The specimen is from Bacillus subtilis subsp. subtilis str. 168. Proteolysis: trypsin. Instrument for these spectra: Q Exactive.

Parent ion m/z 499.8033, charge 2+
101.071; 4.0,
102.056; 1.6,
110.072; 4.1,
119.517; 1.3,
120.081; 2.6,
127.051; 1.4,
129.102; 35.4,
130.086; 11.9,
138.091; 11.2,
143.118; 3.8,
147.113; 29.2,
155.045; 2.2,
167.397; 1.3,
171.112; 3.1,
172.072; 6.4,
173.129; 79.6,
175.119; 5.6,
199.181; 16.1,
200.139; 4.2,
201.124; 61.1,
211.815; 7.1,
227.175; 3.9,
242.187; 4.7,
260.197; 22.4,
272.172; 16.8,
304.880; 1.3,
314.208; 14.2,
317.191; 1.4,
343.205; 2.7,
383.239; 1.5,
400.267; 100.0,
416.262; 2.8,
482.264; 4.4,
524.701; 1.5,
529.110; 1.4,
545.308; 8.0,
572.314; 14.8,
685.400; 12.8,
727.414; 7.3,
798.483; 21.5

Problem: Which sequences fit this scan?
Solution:
#1 TVIIGDPRK: very strong

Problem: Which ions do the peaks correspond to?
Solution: y1-H2O 129.102; y1-NH3 130.086; int(IG-CO) 143.118; y1 147.113; int(IG) 171.112; a2 173.129; int(II-CO) 199.181; b2 201.124; int(II) 227.175; b3 314.208; y6^2 343.205; y3-NH3 383.239; y3 400.267; y5 572.314; y6 685.400; y7 798.483

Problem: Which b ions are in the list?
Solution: b2 and b3.

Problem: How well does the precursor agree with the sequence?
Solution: Expected m/z 499.8033; deviation 0.0 ppm.